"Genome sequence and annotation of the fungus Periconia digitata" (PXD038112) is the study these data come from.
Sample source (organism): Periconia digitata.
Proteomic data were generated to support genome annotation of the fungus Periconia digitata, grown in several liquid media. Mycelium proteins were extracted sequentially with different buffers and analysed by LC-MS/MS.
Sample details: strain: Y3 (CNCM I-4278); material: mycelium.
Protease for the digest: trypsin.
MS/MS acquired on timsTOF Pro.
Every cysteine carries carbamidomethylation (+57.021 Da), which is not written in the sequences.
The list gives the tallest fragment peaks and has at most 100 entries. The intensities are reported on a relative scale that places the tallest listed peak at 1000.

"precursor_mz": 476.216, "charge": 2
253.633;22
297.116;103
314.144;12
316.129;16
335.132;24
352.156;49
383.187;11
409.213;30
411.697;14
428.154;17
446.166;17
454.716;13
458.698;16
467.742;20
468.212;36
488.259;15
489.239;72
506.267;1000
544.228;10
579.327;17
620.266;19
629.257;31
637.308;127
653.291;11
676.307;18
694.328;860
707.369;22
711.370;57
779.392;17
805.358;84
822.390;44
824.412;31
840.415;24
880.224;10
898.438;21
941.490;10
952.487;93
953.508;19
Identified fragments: y3 +SFR at 409.213, y4 +P at 506.267, y5 +M at 637.308, y6 +G at 694.328, y7 +Q at 822.390, y7^2 at 411.697, b4 at 446.166, y4-18 at 488.259, y4-17 at 489.239, y7-17 at 805.358, b3-18 at 297.116, b4-18 at 428.154, internal MPS at 316.129
Leading candidate: EQGMPSFR
Confidence: very high, 99%
Also possible: none
Modifications: none; Calculated monoisotopic mass: 950.4280 Da; Matched intensity: 80%; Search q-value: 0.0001; Species: Periconia digitata; Observed mass: 950.417 Da; Order taken from the database: S6-R8